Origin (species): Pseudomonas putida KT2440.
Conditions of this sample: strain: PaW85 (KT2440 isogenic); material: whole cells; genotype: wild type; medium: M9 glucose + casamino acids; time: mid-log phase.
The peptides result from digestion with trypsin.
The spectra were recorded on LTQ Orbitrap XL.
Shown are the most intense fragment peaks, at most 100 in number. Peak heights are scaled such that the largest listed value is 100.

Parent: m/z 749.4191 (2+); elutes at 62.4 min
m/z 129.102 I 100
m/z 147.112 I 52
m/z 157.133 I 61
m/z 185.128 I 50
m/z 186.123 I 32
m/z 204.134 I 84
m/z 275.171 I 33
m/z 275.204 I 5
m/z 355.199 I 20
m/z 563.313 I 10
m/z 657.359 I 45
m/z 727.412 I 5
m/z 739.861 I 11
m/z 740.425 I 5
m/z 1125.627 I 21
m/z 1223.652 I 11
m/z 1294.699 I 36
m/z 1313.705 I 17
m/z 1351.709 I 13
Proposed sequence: AISTPTRPLTNAAGK, high, 90%
Modifications: none | Calculated mass: 1496.8311 Da | Explained intensity: 97% | Bond coverage: 6 of 14 | Taxon: Pseudomonas putida | Neutral mass: 1496.824 Da | Order not fixed by the main ion series: A1-I2, S3-T4, P5-R7, P8-A12
Peaks accounted for:
mz,ion
129.102,y1-H2O+
147.112,y1+
157.133,a2+
185.128,b2+
186.123,y2-H2O+
204.134,y2+
275.171,y3+
355.199,b4-H2O+
563.313,y11++
657.359,y13++
727.412,b7+
740.425,precursor-H2O++
1125.627,y11+
1223.652,b12+
1294.699,b13+
1313.705,y13+
1351.709,b14+